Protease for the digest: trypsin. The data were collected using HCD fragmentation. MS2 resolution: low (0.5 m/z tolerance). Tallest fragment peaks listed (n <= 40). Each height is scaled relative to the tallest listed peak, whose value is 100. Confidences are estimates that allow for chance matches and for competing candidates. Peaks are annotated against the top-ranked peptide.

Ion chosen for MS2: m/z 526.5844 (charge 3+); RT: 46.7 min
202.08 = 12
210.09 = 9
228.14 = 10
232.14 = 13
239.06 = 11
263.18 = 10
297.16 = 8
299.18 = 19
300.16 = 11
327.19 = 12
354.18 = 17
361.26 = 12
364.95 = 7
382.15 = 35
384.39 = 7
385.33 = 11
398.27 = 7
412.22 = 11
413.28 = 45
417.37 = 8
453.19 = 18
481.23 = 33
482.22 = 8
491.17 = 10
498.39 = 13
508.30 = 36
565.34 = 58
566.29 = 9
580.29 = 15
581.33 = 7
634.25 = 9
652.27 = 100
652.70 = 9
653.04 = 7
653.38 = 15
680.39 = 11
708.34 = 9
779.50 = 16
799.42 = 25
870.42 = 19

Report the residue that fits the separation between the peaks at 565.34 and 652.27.
The observed gap, 86.93, agrees with the residue mass of serine (S), 87.03.

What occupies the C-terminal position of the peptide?
Arginine [R].

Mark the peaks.
mz,ion
232.14,y2
354.18,a2
361.26,y3
382.15,b2
453.19,a3
481.23,b3
482.22,b3 13C
498.39,b8-H2O²⁺
508.30,y4
565.34,y5
566.29,y5 13C
580.29,b4
581.33,b4 13C
652.27,y6
680.39,y12²⁺ or a5
708.34,b5
779.50,b6
799.42,y7
870.42,y8

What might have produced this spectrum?
1. W[Dioxidation]YVVQAFSGFEGR: 0.90

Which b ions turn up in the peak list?
b2, b3, b4, b5 and b6.

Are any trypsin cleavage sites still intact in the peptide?
No.